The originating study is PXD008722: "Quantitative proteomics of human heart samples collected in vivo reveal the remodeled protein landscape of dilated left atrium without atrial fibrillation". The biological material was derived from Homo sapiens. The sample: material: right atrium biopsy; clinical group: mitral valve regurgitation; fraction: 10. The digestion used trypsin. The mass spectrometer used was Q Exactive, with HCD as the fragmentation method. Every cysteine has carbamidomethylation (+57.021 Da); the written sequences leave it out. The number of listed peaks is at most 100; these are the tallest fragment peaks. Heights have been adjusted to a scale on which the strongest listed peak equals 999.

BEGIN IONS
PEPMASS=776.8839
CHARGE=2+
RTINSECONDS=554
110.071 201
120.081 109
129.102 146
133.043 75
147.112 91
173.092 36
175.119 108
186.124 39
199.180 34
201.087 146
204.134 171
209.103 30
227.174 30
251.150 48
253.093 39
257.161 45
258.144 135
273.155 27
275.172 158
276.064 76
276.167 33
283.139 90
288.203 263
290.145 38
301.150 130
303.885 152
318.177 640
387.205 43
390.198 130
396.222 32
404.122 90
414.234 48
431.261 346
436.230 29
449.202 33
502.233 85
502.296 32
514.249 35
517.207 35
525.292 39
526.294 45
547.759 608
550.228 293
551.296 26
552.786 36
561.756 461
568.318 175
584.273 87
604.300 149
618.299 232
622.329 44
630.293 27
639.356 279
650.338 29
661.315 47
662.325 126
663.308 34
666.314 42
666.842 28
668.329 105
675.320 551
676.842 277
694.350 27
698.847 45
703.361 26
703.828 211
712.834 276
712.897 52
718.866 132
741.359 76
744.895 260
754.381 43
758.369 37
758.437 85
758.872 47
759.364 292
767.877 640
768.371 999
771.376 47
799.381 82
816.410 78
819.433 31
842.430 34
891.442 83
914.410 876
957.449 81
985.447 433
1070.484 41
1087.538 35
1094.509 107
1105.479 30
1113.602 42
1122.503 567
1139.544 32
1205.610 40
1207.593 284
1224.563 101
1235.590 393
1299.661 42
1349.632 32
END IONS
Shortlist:
#1 AEFTGRHDAHLNGK (prob. 99%)
Precursor mass error: -0.6 ppm
Matched intensity: 67%
Cleavages seen: 12 of 13
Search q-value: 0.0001
Measured neutral mass: 1551.753 Da
Marked peaks: y1+ = 147.112, y2+ = 204.134, y3+ = 318.177, y4+ = 431.261, y5+ = 568.318, y6+ = 639.356, y7+ = 754.381, y8+ = 891.442, y10++ = 552.786, y11+ = 1205.610, y12++ = 676.842, y13++ = 741.359, b2+ = 201.087, b4+ = 449.202, b6+ = 662.325, b7+ = 799.381, b8+ = 914.410, b9+ = 985.447, b10+ = 1122.503, b10++ = 561.756, b11+ = 1235.590, b11++ = 618.299, b12+ = 1349.632, b12++ = 675.320, b13++ = 703.828, y1-H2O+ = 129.102, y2-H2O+ = 186.124, y3-NH3+ = 301.150, y4-NH3+ = 414.234, y5-NH3+ = 551.296, y6-NH3+ = 622.329, y10-NH3+ = 1087.538, y12-NH3++ = 668.329, b10-NH3+ = 1105.479, b12-H2O++ = 666.314, a2+ = 173.092, a9+ = 957.449, a10+ = 1094.509, a11+ = 1207.593, prec-H2O++ = 767.877, prec-NH3++ = 768.371, int(AH) = 209.103, int(HL) = 251.150, int(HD) = 253.093, int(AHLN) = 436.230, imm(H) = 110.071, imm(F) = 120.081